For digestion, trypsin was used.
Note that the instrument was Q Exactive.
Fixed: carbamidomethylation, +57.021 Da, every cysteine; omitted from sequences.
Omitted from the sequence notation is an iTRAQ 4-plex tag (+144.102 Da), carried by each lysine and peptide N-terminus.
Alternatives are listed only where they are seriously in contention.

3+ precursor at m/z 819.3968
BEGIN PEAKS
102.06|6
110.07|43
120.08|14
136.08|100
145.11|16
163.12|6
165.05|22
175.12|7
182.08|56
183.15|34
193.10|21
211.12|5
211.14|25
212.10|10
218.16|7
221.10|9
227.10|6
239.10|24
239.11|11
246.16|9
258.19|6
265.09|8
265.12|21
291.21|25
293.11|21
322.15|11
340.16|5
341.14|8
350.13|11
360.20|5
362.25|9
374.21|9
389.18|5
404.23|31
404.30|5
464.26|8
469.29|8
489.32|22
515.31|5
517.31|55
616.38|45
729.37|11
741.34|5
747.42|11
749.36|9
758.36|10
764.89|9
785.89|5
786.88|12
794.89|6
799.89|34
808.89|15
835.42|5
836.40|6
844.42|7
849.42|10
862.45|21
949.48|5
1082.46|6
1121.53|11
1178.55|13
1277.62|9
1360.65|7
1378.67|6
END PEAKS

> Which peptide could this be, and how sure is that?
TTGIVMDSGDGVTHTVPIYEGY (0.99)

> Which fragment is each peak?
136.08: immonium Y
182.08: y1
517.31: b4
616.38: b5
110.07: immonium H
183.15: internal-PI-CO
799.89: b15-H2O++
404.23: b3
211.14: internal-PI
239.10: y2
489.32: a4
265.12: internal-YE-CO
293.11: internal-YE
862.45: b7
145.11: tag ion
808.89: b15++
1178.55: b11
239.11: internal-TH
322.15: internal-THT-H2O
747.42: b6
350.13: y3-H2O
1121.53: b10
758.36: b14++
849.42: b16-H2O++
749.36: b14-H2O++
1277.62: b12
246.16: b1
221.10: internal-TH-H2O
374.21: internal-PIY
1360.65: b13-H2O
218.16: a1
1378.67: b13
102.06: immonium E
340.16: internal-THT
741.34: y6
211.12: internal-TH-CO
949.48: b8

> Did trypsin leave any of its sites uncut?
Zero missed sites.

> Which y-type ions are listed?
y1, y2 and y6.

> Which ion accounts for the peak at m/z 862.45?
The ion observed at m/z 862.45 is b7. It represents the first 7 residues (TTGIVMD), charge 1+.